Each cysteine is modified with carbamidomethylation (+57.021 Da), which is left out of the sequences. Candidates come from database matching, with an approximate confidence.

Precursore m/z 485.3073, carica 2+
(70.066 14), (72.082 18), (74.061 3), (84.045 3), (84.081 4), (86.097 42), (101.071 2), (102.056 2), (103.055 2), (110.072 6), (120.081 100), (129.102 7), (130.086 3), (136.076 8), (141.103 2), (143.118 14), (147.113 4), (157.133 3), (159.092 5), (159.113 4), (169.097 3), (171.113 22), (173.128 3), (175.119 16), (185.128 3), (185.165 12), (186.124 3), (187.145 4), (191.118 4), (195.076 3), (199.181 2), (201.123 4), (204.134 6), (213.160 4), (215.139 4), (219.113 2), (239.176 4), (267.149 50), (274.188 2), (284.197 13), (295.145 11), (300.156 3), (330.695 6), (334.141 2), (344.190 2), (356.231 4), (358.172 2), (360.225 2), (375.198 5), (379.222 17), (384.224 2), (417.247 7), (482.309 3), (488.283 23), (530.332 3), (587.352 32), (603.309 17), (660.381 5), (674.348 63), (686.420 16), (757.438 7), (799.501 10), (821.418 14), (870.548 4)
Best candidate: VALVGLGGVGK
Chance of being right: 0.99
PTMs: none
Mass error: -1.9 ppm
Matched intensity: 31%
Cleavages seen: 9 of 10
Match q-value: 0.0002
Precursor neutral mass: 968.600 Da
Annotation:
| m/z | ion |
|---|---|
| 72.082 | Imm-V |
| 84.081 | Imm-K-NH3 |
| 86.097 | Imm-L/I |
| 129.102 | y1-H2O+ |
| 130.086 | y1-NH3+ |
| 143.118 | a2+ |
| 147.113 | y1+ |
| 171.113 | b2+ |
| 186.124 | y2-H2O+ |
| 204.134 | y2+ |
| 284.197 | b3+ |
| 360.225 | y4+ |
| 417.247 | y5+ |
| 530.332 | y6+ |
| 587.352 | y7+ |
| 686.420 | y8+ |
| 799.501 | y9+ |
| 870.548 | y10+ |

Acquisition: The sample material stems from Sordaria macrospora. Experimental condition: material: mycelium; medium: biomalt maize medium (BMM), liquid; time: 3 days growth; extract: anti-TagRFP-T pulldown, in-gel tryptic digest. Proteins were subjected to digestion with trypsin. For these measurements the instrument was Q Exactive HF. Charge deconvolution was applied to those fragments whose charge was readable.